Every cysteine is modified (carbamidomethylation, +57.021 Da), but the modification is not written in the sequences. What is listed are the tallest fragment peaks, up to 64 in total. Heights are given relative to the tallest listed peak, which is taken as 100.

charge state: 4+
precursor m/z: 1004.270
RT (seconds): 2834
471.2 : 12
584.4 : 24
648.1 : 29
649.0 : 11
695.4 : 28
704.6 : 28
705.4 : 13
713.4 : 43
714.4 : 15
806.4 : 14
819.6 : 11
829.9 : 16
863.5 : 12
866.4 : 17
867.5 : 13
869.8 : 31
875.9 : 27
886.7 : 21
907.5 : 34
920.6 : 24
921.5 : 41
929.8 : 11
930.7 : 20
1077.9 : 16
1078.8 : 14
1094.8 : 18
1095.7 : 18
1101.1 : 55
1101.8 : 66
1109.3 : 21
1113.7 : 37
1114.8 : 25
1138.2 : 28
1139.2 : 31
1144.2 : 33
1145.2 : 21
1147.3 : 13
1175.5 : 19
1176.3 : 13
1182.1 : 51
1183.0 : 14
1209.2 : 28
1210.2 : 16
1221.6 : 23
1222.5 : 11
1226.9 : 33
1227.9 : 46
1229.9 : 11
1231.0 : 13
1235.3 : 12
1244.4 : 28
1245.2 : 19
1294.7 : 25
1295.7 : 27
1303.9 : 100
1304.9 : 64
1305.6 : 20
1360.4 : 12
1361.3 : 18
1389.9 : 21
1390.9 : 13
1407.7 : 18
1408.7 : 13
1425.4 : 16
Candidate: SFVHLEPMSHELPCGHTQTVQAHYILNGGTLLGLKK with an M+1 precursor, probability 0.85; alternatively another sequence or form, probability 0.15
Formula: C179H282N50O51S2
Theoretical neutral mass: 4012.0451 Da
Intensity explained: 43%
Protein's organism: Homo sapiens
Observed mass: 4013.051 Da (M+1 peak)
Fragment assignments:
m/z 1303.9: y24^2+
m/z 1101.1: y30^3+
m/z 713.4: b6
m/z 1113.7: y11
m/z 907.5: y25^3+
m/z 1226.9: y12
m/z 1144.2: y31^3+
m/z 869.8: y24^3+
m/z 648.1: b11^2+
m/z 704.6: b12^2+
m/z 1244.4: b22^2+
m/z 1294.7: b11
m/z 1114.8: y11 M+1
m/z 584.4: b5
m/z 886.7: y9
m/z 1389.9: y13
m/z 1175.5: y22^2+
m/z 1407.7: b12
m/z 714.4: b6 M+1
m/z 1390.9: y13 M+1
m/z 1408.7: b12 M+1
m/z 1235.3: b22-H2O^2+
m/z 471.2: b4
m/z 1360.4: y25^2+

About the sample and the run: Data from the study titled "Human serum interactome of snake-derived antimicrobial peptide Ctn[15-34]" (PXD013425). The sample analysed here came from Homo sapiens. The peptides come from proteins digested with trypsin. Tandem mass spectra were obtained on LTQ Orbitrap Velos by means of CID fragmentation. Low-resolution MS/MS; allow 0.5 m/z on fragment masses.